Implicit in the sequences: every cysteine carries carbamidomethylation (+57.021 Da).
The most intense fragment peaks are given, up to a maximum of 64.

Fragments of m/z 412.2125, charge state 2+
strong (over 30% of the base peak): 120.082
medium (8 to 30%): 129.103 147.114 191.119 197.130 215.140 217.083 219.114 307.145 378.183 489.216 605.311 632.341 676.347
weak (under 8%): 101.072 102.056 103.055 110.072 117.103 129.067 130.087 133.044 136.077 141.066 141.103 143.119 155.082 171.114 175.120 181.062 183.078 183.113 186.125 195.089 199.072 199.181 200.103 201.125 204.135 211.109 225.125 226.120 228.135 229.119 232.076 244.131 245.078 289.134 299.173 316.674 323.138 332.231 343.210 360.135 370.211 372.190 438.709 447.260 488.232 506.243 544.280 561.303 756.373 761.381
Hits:
1. FAVQACK - very strong, 99%
Formula: C36H58N10O10S | Theoretical neutral mass: 822.4058 Da | Share of listed intensity explained: 64% | Bond coverage: 6 of 6 | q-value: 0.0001 | Source protein: ferric-chelate reductase (NADPH) (FRE10, Q59PA1) | Order taken from the database: none
Fragment annotation: immonium Q = 101.072 | immonium F = 120.082 | y(1)-H2O = 129.103 | y(1)-NH3 = 130.087 | immonium C(cam) = 133.044 | int AV-CO = 143.119 | y(1) = 147.114 | int AV = 171.114 | a(2) = 191.119 | int QA = 200.103 | b(2) = 219.114 | int VQ = 228.135 | int AC = 232.076 | y(2)-H2O = 289.134 | int AVQ = 299.173 | y(2) = 307.145 | int QAC = 360.135 | int AVQA = 370.211 | y(3) = 378.183 | y(4)-H2O = 488.232 | y(4)-NH3 = 489.216 | y(4) = 506.243 | y(5) = 605.311 | y(6) = 676.347

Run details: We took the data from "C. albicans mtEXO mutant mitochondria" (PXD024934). The biological source of the sample is Candida albicans. The sample: material: isolated mitochondria; extract: FASP trypsin digest. Protease: trypsin. The measurements used LTQ Orbitrap Elite as the mass spectrometer and HCD for fragmentation.